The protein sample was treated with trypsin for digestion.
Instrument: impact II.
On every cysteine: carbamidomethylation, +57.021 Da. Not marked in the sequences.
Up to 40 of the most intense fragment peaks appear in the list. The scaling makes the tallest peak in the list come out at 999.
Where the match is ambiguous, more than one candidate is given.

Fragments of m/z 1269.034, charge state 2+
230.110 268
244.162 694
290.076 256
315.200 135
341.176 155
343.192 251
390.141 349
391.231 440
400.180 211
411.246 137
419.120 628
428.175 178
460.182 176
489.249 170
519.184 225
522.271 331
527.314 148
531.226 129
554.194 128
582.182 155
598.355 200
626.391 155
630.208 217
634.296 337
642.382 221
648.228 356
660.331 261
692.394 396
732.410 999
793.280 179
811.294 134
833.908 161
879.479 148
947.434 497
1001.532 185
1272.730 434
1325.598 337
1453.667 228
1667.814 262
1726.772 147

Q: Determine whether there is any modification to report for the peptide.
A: No, none.

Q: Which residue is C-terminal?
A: Lysine (K)

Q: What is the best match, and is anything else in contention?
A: TQCEEYCIQGDNCFPIMFPK - near certain, 99%

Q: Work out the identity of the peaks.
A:
732.410,y6
244.162,y2
419.120,internal CEE
391.231,y3
648.228,b5
390.141,b3
1325.598,y11
522.271,y4
230.110,b2
1453.667,y12
519.184,b4
630.208,b5-H2O
793.280,b6-H2O
489.249,internal FPIM
582.182,internal CEEY
879.479,y7
1726.772,y14
811.294,b6

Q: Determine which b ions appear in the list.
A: b2, b3, b4, b5 and b6.

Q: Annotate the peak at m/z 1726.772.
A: The peak at m/z 1726.772 comes from y14, that is, the last 14 residues (CIQGDNCFPIMFPK), charge 1+.

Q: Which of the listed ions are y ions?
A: y2, y3, y4, y6, y7, y11, y12 and y14.